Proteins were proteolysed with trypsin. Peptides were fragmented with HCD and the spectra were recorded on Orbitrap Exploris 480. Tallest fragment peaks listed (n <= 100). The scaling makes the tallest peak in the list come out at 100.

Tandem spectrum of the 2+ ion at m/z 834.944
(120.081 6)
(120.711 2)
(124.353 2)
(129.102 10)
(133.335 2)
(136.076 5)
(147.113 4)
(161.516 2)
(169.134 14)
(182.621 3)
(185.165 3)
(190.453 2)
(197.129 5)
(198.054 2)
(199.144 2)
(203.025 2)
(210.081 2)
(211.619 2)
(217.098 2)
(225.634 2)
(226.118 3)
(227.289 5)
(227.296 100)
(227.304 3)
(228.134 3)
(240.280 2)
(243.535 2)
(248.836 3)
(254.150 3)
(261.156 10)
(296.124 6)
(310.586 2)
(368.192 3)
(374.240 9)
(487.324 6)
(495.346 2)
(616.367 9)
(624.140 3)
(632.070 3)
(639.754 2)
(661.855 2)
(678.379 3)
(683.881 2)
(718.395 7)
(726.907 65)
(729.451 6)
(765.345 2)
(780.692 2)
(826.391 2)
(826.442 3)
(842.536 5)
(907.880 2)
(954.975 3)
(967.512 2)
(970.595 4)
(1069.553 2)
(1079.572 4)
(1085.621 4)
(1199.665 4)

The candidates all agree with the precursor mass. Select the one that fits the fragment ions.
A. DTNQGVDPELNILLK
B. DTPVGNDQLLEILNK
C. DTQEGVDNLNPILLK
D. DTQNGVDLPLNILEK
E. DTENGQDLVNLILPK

Answer: B (DTPVGNDQLLEILNK). b and y ions with a match: 3 for A, 12 for B, 2 for C, 4 for D and 2 for E.

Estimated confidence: 99%
Ions assigned: y1-H2O (129.102), y1 (147.113), internal PVG (254.150), y2 (261.156), b3-H2O (296.124), internal PVGN (368.192), y3 (374.240), y4 (487.324), y5 (616.367), y12(2+) (678.379), y13-NH3(2+) (718.395), y13(2+) (726.907), y6 (729.451), y7 (842.536), y8 (970.595), y9 (1085.621), y10 (1199.665)